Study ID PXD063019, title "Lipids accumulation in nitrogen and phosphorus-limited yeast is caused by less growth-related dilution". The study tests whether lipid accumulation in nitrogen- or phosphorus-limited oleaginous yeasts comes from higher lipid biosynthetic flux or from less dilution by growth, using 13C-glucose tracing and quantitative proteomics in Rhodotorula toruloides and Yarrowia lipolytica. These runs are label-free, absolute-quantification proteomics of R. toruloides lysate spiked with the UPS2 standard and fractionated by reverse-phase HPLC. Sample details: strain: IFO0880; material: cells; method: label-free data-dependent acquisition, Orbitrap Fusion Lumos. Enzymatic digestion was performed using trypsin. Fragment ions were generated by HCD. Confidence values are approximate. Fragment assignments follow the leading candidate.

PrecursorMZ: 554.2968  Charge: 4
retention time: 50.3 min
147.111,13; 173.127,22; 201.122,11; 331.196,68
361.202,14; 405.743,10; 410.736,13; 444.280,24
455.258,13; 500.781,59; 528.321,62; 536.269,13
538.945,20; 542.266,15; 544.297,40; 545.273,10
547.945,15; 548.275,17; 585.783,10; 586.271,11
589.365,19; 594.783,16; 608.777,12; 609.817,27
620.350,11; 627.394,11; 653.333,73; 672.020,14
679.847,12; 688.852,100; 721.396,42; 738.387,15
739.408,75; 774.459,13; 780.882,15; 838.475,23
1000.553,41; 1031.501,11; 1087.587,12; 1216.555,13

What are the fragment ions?
y1 +K at 147.111 | y4 +PQR at 528.321 | y5 +V at 627.394 | y6 +F at 774.459 | y8 +PE at 1000.553 | y8++ at 500.781 | y9 +S at 1087.587 | y9++ at 544.297 | y10++ +M at 609.817 | y11++ +S at 653.333 | y12++ +A at 688.852 | y13++ +V at 738.387 | y18+++ at 672.020 | b2 +TV at 201.122 | b7 at 739.408 | b8 +V at 838.475 | b9++ +A at 455.258 | y12-H2O++ at 679.847 | b6-H2O at 620.350 | b7-H2O at 721.396 | b7-H2O++ at 361.202 | b8-H2O++ at 410.736 | a2 at 173.127

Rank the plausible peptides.
TVRPPSTVASMSPEFVPQRK
Probability: 0.99

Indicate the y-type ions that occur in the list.
y1, y4, y5, y6, y8, y9, y10, y11, y12, y13 and y18.

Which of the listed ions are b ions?
b2, b7, b8 and b9.

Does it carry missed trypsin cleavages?
After R19; 1 in total.

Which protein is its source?
Proteophosphoglycan ppg4 (Rt10032_c13g5126, A0A511KL58, Rhodotorula toruloides), residues 1280 to 1299 (shared; other genes: 2).